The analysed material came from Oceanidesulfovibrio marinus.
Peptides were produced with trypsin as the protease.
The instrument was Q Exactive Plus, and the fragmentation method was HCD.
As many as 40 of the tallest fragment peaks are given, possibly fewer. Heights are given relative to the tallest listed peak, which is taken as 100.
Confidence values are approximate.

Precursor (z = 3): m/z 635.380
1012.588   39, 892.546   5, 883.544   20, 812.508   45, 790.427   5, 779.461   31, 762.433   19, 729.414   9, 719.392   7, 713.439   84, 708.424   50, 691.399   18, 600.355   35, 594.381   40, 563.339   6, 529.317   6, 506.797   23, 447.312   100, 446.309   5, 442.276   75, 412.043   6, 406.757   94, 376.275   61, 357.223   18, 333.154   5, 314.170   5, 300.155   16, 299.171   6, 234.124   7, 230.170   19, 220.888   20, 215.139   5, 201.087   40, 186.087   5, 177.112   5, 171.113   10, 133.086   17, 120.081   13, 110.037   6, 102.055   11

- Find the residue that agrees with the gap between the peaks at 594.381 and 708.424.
  The peaks are 114.043 apart, matching asparagine (N) with residue mass 114.043.

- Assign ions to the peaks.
  376.275,y(1) +K(tmt)
447.312,y(2) +A
594.381,y(3) +F
708.424,y(4) +N
779.461,y(5) +A
892.546,y(6) +L
529.317,b(3) +(tmt)-AVE
600.355,b(4) +A
713.439,b(5) +I
812.508,b(6) +V
883.544,b(7) +A
1012.588,b(8) +E
691.399,y(4)-NH3
762.433,y(5)-NH3
171.113,VA internal
186.087,AN internal
201.087,EA internal
299.171,LAN internal
300.155,VEA internal
314.170,EAI internal
333.154,ANF internal
102.055,Imm-E
120.081,Imm-F
230.170,tag ion

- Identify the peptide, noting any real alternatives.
  (tmt)-AVEAIVAELANFAK(tmt)
Confidence in the match: 99%
Close rivals: none